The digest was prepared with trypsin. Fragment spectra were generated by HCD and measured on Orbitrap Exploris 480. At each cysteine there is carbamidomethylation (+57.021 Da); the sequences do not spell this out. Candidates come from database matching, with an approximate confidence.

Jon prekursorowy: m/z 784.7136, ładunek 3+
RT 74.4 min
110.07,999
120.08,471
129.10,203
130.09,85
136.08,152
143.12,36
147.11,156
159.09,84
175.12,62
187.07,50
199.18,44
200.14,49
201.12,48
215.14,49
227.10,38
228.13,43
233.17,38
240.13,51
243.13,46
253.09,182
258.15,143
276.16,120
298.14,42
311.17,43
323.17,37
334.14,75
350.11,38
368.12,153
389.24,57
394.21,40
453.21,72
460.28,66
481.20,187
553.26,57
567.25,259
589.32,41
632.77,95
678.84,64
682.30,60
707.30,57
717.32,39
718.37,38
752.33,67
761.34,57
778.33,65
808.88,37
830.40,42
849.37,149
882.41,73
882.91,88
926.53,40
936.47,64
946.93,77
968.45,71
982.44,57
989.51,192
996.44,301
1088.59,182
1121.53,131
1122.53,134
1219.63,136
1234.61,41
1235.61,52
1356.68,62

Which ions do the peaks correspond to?
110.07 (immonium H), 120.08 (immonium F), 129.10 (y1-H2O), 130.09 (y1-NH3), 147.11 (y1), 215.14 (internal TI), 227.10 (internal PE), 243.13 (internal IE), 253.09 (b2), 258.15 (y2-H2O), 276.16 (y2), 298.14 (internal PEA), 350.11 (b3-H2O), 368.12 (b3), 389.24 (y3), 453.21 (a4), 460.28 (y4), 481.20 (b4), 567.25 (b10++), 589.32 (y5), 632.77 (b11++), 678.84 (y12++), 682.30 (b12++), 707.30 (b6), 752.33 (b14-H2O++), 761.34 (b14++), 778.33 (b7), 808.88 (b15-H2O++), 849.37 (b8), 882.41 (b16++), 882.91 (b16++ 13C), 936.47 (y17++), 946.93 (b17++), 968.45 (a9), 982.44 (b18++), 989.51 (y9), 996.44 (b9), 1088.59 (y10), 1219.63 (y11), 1356.68 (y12)

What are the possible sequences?
- HDN[Deamidated]LPEAAFHMVGTIEEAIEK (prob. 0.99)